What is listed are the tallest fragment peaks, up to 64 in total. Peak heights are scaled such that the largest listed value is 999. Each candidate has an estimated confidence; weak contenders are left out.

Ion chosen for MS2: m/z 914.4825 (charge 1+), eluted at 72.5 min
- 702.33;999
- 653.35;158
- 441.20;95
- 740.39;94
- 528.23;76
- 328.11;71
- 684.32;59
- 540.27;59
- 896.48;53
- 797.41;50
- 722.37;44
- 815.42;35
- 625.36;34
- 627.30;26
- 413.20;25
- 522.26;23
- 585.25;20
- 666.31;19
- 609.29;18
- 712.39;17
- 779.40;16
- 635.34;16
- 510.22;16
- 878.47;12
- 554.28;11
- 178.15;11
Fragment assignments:
- y7, 702.33
- y8 +L, 815.42
- b5, 540.27
- b6 +L, 653.35
- b7 +S, 740.39
- b8 +G, 797.41
- y7-18, 684.32
- b5-18, 522.26
- b6-18, 635.34
- b7-18, 722.37
- b8-18, 779.40
- a6, 625.36
- a7, 712.39
- precursor-18, 896.48
- int. PDD, 328.11
- int. LPDD, 441.20
- int. PDDLS, 528.23
- int. PDDLSG, 585.25
Candidate peptides:
1) VLPDDLSGV (confident)
Modified residues: none; Precursor error: -0.5 ppm; Share of listed intensity explained: 93%; Bonds covered: 6 of 8; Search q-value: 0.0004

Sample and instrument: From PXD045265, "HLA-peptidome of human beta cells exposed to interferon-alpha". The origin of the sample is Homo sapiens. Experimental condition: strain: ECN90 beta-cell line; material: pancreatic beta cells; treatment: interferon-alpha; fraction: even HPLC fractions pool. No enzymatic digestion preceded the measurement of these peptides. Instrument = Q Exactive HF.